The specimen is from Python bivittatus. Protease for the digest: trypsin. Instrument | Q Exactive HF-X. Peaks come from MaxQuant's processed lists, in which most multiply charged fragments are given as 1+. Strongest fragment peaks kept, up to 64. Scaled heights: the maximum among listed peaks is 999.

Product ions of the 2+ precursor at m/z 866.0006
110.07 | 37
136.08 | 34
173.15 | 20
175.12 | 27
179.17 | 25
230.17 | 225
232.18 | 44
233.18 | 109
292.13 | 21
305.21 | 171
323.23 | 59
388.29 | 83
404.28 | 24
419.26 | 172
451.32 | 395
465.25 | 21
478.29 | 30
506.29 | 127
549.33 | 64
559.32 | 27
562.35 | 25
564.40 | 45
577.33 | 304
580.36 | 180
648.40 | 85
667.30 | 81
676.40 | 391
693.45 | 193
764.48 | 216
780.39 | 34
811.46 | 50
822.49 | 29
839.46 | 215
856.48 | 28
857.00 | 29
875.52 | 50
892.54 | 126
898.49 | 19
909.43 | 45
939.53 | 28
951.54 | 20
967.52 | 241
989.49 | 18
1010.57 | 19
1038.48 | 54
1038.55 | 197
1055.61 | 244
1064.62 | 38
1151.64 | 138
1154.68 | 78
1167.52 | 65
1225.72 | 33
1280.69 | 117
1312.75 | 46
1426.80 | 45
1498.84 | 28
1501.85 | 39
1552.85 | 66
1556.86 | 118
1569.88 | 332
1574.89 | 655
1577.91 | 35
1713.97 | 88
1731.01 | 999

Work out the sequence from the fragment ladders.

For precursor m/z 866.0006 and charge 2+: neutral mass 1729.987 Da.

From a start of water plus a proton (19.018), the y ions read from the C-terminal end:
y1 451.32: +432.30 = K(+304.21)
y2 580.36: +129.04 = E
y3 693.45: +113.09 = L/I
y4 764.48: +71.03 = A
y5 892.54: +128.06 = Q
y6 1055.61: +163.07 = Y
y7 1154.68: +99.07 = V
y8 1225.72: +71.04 = A
y9 1312.75: +87.03 = S
MH+ exceeds the last y ion by 418.24, corresponding to N with the terminal +304.21

b ladder as read from the N-terminus, with a proton (1.007) as the base:
b1 419.26: +418.25 = N with the terminal +304.21
b2 506.29: +87.03 = S
b3 577.33: +71.04 = A
b4 676.40: +99.07 = V
b5 839.46: +163.06 = Y
b6 967.52: +128.06 = Q
b7 1038.55: +71.03 = A
b8 1151.64: +113.09 = L/I
b9 1280.69: +129.05 = E
The gap from the last b ion to the whole peptide (MH+, less water) is 432.29, which corresponds to K(+304.21)

The matched peptide reads [+304.2071]-NSAVYQALEK[+304.2071] and has a calculated mass of 1729.986 Da. These steps cannot tell L from I.

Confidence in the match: confident
Labelled peaks: parent at 1731.01, y1 at 451.32, b4 at 676.40, b3 at 577.33, y6 at 1055.61, b6 at 967.52, y4 at 764.48, b5 at 839.46, b7 at 1038.55, y3 at 693.45, y2 at 580.36, b1 at 419.26, cleaved tag at 305.21, b8 at 1151.64, b2 at 506.29, y5 at 892.54, b9 at 1280.69, a4 at 648.40, y7 at 1154.68, a3 at 549.33, y5-NH3 at 875.52, a5 at 811.46, y9 at 1312.75, imm Y at 136.08, y8 at 1225.72, a2 at 478.29, parent-H2O++ at 857.00, a6 at 939.53, b3-H2O at 559.32, y2-H2O at 562.35, internal YQ at 292.13, a7 at 1010.57